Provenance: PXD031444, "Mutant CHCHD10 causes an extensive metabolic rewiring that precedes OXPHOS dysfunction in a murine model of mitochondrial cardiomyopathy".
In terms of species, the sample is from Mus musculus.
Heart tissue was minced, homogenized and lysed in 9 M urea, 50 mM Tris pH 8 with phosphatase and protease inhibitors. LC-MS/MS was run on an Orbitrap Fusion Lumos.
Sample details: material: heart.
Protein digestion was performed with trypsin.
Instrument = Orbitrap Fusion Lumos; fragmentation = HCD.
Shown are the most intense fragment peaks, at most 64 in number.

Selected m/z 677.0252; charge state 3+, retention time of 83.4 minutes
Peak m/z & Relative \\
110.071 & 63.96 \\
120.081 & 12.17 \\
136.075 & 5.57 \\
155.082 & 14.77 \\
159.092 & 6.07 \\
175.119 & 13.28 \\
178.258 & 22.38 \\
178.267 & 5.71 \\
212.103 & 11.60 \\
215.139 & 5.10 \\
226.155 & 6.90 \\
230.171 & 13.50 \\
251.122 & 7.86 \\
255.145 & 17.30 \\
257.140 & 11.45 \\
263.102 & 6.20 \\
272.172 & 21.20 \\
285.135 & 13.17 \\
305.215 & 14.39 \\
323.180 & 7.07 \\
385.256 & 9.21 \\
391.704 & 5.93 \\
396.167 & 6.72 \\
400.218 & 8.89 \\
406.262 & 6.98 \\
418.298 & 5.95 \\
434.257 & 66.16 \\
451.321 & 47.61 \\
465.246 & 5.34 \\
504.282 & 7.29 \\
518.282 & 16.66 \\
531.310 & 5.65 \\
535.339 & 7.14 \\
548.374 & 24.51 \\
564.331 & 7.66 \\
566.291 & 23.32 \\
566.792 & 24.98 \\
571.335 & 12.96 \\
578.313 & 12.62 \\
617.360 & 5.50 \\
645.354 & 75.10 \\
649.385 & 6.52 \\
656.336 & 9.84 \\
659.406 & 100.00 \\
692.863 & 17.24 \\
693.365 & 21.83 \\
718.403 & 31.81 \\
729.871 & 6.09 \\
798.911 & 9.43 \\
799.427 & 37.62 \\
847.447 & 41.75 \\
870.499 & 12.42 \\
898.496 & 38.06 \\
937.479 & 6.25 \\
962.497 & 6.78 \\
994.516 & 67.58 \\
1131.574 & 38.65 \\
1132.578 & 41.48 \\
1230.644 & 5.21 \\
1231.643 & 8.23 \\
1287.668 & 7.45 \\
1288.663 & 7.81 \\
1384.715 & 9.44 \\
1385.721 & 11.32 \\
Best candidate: [+304.2071]-EPNPGVHFEFWLPR
Estimated confidence: high
Modifications: a TMTpro tag on the N-terminus
Chemical formula: C91[13C]7H138N22[15N]2O23
Precursor error: -0.2 ppm
Intensity explained: 71%
Bonds covered: 13 of 13
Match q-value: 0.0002
Source protein: ADAMTS-like 5 (Adamtsl5, D3Z689)
Residues: 300-313
Precursor neutral mass: 2028.054 Da
Residues whose order the peaks leave open: none
Explained peaks: 645.354 b3 | 994.516 y7 | 434.257 b1 | 110.071 imm. H | 847.447 y6 | 1132.578 y8+i | 1131.574 y8 | 898.496 b6 | 799.427 b5 | 718.403 y5 | 566.792 y8^2+i | 566.291 y8^2 | 693.365 y11^2+i | 272.172 y2 | 255.145 y2-17 | 692.863 y11^2 | 518.282 b7^2 | 155.082 int. PG | 305.215 cleaved tag | 175.119 y1 | 285.135 int. HF | 571.335 y4 | 870.499 a6 | 120.081 imm. F | 212.103 int. PN | 257.140 int. HF-28 | 1385.721 y11+i | 656.336 b9^2 | 1384.715 y11 | 385.256 y3 | 1288.663 y10+i | 1287.668 y10 | 406.262 a1 | 729.871 b10^2 | 159.092 imm. W | 531.310 b2 | 617.360 a3 | 465.246 int. PNPGV | 1230.644 y9